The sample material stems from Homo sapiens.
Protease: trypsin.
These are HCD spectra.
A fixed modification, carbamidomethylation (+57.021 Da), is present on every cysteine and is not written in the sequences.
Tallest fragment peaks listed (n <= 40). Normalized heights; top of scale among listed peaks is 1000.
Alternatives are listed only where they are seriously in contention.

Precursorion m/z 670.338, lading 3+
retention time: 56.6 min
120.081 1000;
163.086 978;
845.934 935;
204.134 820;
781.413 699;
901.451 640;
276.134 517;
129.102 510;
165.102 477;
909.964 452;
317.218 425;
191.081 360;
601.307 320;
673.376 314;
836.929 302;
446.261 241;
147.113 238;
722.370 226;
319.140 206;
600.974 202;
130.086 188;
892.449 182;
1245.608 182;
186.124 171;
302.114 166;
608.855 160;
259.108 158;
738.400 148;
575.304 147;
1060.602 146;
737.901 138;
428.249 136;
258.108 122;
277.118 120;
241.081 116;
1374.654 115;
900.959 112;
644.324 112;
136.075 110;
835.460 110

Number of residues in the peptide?
Its length is 16 residues.

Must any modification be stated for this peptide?
Yes, the peptide has carbamylation on the N-terminus.

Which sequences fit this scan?
* (carb)-FQESEERPKLFEELGK (0.99)

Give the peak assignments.
120.081 -> imm. F | 129.102 -> y1-H2O | 130.086 -> y1-NH3 | 147.113 -> y1 | 163.086 -> a1 | 186.124 -> y2-H2O | 191.081 -> b1 | 204.134 -> y2 | 258.108 -> internal QE | 259.108 -> internal FE-H2O | 277.118 -> internal FE | 302.114 -> b2-NH3 | 317.218 -> y3 | 319.140 -> b2 | 428.249 -> y4-H2O | 446.261 -> y4 | 575.304 -> y5 | 608.855 -> y10++ | 644.324 -> b10++ | 673.376 -> y11++ | 722.370 -> y6 | 737.901 -> y12++ | 738.400 -> y12++ isotope | 781.413 -> y13++ | 835.460 -> y7 | 836.929 -> y14-H2O++ | 845.934 -> y14++ | 900.959 -> y15-H2O++ | 901.451 -> y15-NH3++ | 909.964 -> y15++ | 1060.602 -> y9

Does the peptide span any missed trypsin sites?
The enzyme failed to cut after K9, giving a count of 1.